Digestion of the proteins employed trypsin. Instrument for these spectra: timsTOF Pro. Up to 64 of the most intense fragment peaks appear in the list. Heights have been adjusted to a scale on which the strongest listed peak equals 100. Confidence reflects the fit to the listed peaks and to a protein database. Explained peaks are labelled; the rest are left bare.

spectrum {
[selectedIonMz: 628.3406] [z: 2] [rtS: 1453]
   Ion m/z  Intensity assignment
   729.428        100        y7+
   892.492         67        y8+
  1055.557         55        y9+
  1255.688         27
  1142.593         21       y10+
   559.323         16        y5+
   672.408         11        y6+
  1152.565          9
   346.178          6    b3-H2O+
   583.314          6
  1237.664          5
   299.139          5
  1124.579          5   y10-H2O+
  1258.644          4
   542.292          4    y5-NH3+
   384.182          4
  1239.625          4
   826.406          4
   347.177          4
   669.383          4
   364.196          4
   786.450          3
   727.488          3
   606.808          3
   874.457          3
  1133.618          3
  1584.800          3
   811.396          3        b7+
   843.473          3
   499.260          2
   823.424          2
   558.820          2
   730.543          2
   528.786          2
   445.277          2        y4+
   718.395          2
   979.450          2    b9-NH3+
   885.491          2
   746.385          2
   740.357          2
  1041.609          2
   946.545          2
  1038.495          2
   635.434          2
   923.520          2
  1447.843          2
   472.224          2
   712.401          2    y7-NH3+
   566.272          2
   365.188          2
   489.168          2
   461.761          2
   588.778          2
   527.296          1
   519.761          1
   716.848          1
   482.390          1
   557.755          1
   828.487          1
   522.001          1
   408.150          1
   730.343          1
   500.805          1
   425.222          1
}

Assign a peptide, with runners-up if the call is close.
#1 LSYYGINQGLK - confident